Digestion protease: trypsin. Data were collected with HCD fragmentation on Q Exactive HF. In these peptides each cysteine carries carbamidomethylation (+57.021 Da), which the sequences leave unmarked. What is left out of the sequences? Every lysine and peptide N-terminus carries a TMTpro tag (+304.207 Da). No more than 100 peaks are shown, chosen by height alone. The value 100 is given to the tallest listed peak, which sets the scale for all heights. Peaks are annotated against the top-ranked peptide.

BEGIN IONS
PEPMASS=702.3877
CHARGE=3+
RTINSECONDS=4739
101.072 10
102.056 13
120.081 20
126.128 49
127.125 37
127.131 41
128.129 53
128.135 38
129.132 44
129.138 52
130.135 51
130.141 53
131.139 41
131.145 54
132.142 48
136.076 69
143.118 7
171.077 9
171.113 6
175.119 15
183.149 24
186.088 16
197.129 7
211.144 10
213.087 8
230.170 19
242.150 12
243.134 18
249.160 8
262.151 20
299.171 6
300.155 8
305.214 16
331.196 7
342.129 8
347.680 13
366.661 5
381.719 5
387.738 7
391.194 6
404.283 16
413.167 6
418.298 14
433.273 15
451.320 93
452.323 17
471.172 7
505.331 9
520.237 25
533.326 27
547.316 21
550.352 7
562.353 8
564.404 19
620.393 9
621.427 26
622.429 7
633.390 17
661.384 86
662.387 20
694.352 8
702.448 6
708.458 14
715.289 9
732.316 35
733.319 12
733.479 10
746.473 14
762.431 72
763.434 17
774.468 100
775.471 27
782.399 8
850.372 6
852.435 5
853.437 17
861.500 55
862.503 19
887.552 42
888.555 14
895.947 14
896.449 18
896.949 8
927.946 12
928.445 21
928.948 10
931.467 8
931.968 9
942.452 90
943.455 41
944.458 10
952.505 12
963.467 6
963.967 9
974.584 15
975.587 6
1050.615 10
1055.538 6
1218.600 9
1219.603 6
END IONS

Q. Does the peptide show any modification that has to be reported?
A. None to report.

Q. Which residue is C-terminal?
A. R, arginine.

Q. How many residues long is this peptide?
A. The peptide is 15 residues long.

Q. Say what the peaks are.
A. 101.07 [imm(Q)]; 102.06 [imm(E)]; 126.13 [reporter]; 127.13 [reporter]; 127.13 [reporter]; 128.13 [reporter]; 128.14 [reporter]; 129.13 [reporter]; 129.14 [reporter]; 130.14 [reporter]; 130.14 [reporter]; 131.14 [reporter]; 131.15 [reporter]; 132.14 [reporter]; 136.08 [imm(Y)]; 175.12 [y(1)]; 183.15 [int(IP-CO)]; 211.14 [int(IP)]; 213.09 [int(PD)]; 242.15 [int(QL)]; 262.15 [y(2)]; 305.21 [cleaved tag]; 342.13 [int(PDE)]; 366.66 [y(6)²⁺]; 391.19 [y(3)]; 418.30 [b(1)]; 471.17 [int(PDEE)]; 505.33 [a(2)]; 520.24 [y(4)]; 533.33 [b(2)]; 633.39 [a(3)]; 661.38 [b(3)]; 662.39 [b(3)+i]; 715.29 [y(6)-NH3]; 732.32 [y(6)]; 733.32 [y(6)+i]; 746.47 [a(4)]; 774.47 [b(4)]; 775.47 [b(4)+i]; 887.55 [b(5)]; 888.56 [b(5)+i]; 942.45 [y(8)]; 943.46 [y(8)+i]; 944.46 [y(8)+2i]; 1050.62 [b(6)]; 1055.54 [y(9)]; 1218.60 [y(10)]; 1219.60 [y(10)+i]

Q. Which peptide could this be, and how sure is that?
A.
1. LDQLIYIPLPDEESR [high]